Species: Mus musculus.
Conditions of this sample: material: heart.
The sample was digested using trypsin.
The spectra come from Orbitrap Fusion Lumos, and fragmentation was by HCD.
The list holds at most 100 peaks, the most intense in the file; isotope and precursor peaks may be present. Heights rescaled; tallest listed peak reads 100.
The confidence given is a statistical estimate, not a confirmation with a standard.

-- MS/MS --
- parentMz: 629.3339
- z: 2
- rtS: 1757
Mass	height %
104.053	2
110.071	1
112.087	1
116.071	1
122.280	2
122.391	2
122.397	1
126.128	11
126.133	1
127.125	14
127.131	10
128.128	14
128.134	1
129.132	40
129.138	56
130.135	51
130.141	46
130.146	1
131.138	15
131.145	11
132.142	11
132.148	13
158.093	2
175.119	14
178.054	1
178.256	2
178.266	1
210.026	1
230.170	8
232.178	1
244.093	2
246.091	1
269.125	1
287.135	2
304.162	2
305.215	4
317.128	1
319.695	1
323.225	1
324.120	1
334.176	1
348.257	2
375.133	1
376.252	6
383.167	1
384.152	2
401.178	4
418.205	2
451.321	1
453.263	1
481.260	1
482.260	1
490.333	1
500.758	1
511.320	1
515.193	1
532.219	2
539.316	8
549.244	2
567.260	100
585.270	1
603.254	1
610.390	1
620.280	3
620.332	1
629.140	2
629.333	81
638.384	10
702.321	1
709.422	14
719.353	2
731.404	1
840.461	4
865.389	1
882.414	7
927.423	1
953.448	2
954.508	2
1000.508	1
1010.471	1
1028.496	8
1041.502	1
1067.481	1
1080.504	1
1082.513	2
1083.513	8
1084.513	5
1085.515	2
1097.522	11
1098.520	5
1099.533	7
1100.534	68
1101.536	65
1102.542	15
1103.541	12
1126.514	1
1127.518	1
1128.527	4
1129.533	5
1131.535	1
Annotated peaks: 175.119: y1 +R | 304.162: y2 +E | 418.205: y3 +N | 549.244: y4 +M | 620.280: y5 +A | 719.353: y6 +V | 882.414: y7 +Y | 376.252: b1 +[TMTpro]-A | 539.316: b2 +Y | 638.384: b3 +V | 709.422: b4 +A | 840.461: b5 +M | 954.508: b6 +N | 158.093: y1-NH3 | 287.135: y2-NH3 | 401.178: y3-NH3 | 532.219: y4-NH3 | 603.254: y5-NH3 | 702.321: y6-NH3 | 865.389: y7-NH3 | 348.257: a1 | 511.320: a2 | 610.390: a3 | 620.332: parent-H2O++ | 629.333: parent++ | 317.128: AMN internal | 334.176: YVA internal | 375.133: MNE internal | 104.053: Imm-M | 112.087: Imm-R-NH3 | 305.215: whole tag | 126.128: tag reporter | 126.133: tag reporter | 127.125: tag reporter | 127.131: tag reporter | 128.128: tag reporter | 128.134: tag reporter | 129.132: tag reporter | 129.138: tag reporter | 130.135: tag reporter | 130.141: tag reporter | 130.146: tag reporter | 131.138: tag reporter | 131.145: tag reporter | 132.142: tag reporter | 132.148: tag reporter
Assignment: [TMTpro]-AYVAMNER
Probability correct: 0.99
Mods: a TMTpro tag on the N-terminus
Intensity explained: 57%
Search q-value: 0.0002
Measured neutral mass: 1256.653 Da
Residues the ladder does not order: none